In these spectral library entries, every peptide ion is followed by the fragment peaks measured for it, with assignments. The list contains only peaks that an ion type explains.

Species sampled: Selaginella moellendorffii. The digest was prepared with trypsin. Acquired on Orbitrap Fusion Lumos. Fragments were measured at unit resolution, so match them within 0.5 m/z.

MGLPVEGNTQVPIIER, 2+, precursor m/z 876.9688
1) 726.69(999) "y6"
2) 627.52(719) "b6 or y5"
3) 1126.82(482) "y10"
4) 1255.90(173) "y11"
5) 1127.86(153) "y10 M+1"
6) 1109.79(152) "y10-NH3 or b11-NH3"
7) 868.30(137) "prec-H2O^2"
8) 854.65(112) "y7"
9) 783.24(96) "y14^2"
10) 955.78(93) "y8"
11) 1027.71(60) "b10"
12) 1256.97(52) "y11 M+1"
13) 727.71(46) "y6 M+1"
14) 1069.80(45) "y9"
15) 1010.65(41) "b10-NH3"
16) 956.85(40) "y8 M+1"
Certainty: very strong, 99%

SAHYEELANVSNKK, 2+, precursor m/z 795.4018
1) 716.71(999) "y12^2"
2) 786.32(917) "prec-H2O^2"
3) 760.60(649) "y7"
4) 1131.80(343) "y10"
5) 1294.96(256) "y11"
6) 1002.86(221) "y9"
7) 1114.79(171) "b10 or y10-NH3"
8) 588.46(135) "b5"
9) 1015.72(123) "b9"
10) 873.58(113) "y8"
11) 1132.77(112) "y10 M+1"
Certainty: very strong, 99%

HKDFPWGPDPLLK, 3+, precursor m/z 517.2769
1) 541.04(999) "b9^2"
2) 739.60(739) "y7"
3) 406.39(552) "b6^2"
4) 470.46(513) "y4"
5) 682.54(374) "y6"
6) 740.61(334) "y7 M+1"
7) 434.85(312) "b7^2"
8) 341.86(261) "y6^2"
9) 702.70(210) "b12^2"
10) 471.41(142) "y4 M+1"
11) 868.59(127) "b7"
12) 370.21(117) "y7^2"
13) 811.60(95) "b6"
14) 469.02(86) "b12^3"
15) 683.62(83) "y6 M+1"
16) 812.52(53) "b6 M+1"
17) 528.41(47) "b4"
18) 869.65(26) "b7 M+1"
Certainty: very strong, 99%

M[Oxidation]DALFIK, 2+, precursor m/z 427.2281
1) 418.16(999) "prec-H2O^2"
2) 591.49(624) "y5"
3) 407.46(421) "y3"
4) 707.57(392) "b6"
5) 520.56(339) "y4"
6) 706.60(305) "y6"
7) 260.23(267) "y2"
8) 263.14(227) "b2"
9) 594.44(200) "b5"
10) 334.18(198) "b3"
11) 447.42(136) "b4"
12) 408.37(124) "y3 M+1"
13) 521.55(123) "y4 M+1"
14) 147.14(102) "y1"
15) 708.51(86) "b6 M+1"
Certainty: very strong, 99%

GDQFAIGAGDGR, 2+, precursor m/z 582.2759
1) 573.64(999) "prec-H2O^2"
2) 532.34(349) "y6"
3) 632.50(162) "b6"
4) 645.47(155) "y7"
5) 533.35(141) "y6 M+1"
6) 760.55(137) "b8"
7) 519.37(107) "b5"
8) 404.44(101) "y4"
9) 689.64(97) "b7"
10) 475.24(92) "y5"
11) 502.23(82) "b5-NH3"
12) 690.61(53) "b7 M+1"
13) 761.56(52) "b8 M+1"
Certainty: very strong, 99%

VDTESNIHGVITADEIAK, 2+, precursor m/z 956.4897
1) 1016.77(999) "y10"
2) 1153.85(947) "y11"
3) 896.74(693) "b8"
4) 849.66(646) "y16^2"
5) 860.76(640) "y8"
6) 1165.82(455) "b11"
7) 1052.78(430) "b10"
8) 936.63(357) "b9-NH3"
9) 942.75(337) "y9-NH3"
10) 734.59(319) "y14^2"
11) 747.66(251) "y7"
12) 759.61(194) "b7"
Certainty: very strong, 99%